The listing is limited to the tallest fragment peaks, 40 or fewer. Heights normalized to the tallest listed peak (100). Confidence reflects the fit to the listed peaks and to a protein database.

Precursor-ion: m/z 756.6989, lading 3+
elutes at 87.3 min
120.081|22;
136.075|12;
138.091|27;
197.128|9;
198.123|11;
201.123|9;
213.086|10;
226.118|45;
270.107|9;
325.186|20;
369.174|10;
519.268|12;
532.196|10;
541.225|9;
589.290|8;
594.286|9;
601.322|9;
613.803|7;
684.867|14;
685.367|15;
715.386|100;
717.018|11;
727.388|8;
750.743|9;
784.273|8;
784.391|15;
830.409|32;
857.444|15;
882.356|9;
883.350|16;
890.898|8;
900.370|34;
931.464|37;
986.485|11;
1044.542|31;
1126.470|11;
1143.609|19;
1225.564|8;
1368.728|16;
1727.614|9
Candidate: ANSSGDPDGVPQVLTDPVAWSR
ID confidence: 0.90
Close rivals: n/a
Modifications: none
Molecular formula: C97H150N28O35
Calculated monoisotopic mass: 2267.0818 Da
Precursor error: -3.1 ppm
Bond coverage: 8 of 21
Source protein: Uncharacterized protein (NVIE_026590, A0A060HNA2)
Location: 488-509
Order not fixed by the main ion series: A1-D6, P7-V10, P11-Q12, P17-V18, A19-R22
Assignments:
120.081|22 "unassigned";
136.075|12 "unassigned";
138.091|27 "unassigned";
197.128|9 "internal VP";
198.123|11 "internal PQ-CO";
201.123|9 "unassigned";
213.086|10 "internal DP";
226.118|45 "internal PQ";
270.107|9 "internal GDP";
325.186|20 "internal VPQ";
369.174|10 "internal PDGV";
519.268|12 "y4";
532.196|10 "b6";
541.225|9 "unassigned";
589.290|8 "unassigned";
594.286|9 "internal PDGVPQ";
601.322|9 "unassigned";
613.803|7 "unassigned";
684.867|14 "y12++";
685.367|15 "y12++ isotope";
715.386|100 "y6";
717.018|11 "unassigned";
727.388|8 "unassigned";
750.743|9 "unassigned";
784.273|8 "b9-NH3";
784.391|15 "unassigned";
830.409|32 "y7";
857.444|15 "unassigned";
882.356|9 "b10-H2O";
883.350|16 "b10-NH3";
890.898|8 "unassigned";
900.370|34 "b10";
931.464|37 "y8";
986.485|11 "unassigned";
1044.542|31 "y9";
1126.470|11 "unassigned";
1143.609|19 "y10";
1225.564|8 "unassigned";
1368.728|16 "y12";
1727.614|9 "unassigned"

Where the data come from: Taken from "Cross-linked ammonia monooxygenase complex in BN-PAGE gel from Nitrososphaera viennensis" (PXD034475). The sample under study is from Nitrososphaera viennensis EN76. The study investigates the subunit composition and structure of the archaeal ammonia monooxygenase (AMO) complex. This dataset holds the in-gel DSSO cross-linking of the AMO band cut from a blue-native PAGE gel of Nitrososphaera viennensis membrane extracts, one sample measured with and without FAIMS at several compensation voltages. Conditions of this sample: strain: EN76; material: membrane protein complex (ammonia monooxygenase band); treatment: DSSO cross-linking; medium: freshwater medium with ammonium chloride and pyruvate, continuous culture; extract: DDM membrane extract, BN-PAGE band 7. Protease for the digest: trypsin. These are HCD spectra acquired on Q Exactive HF.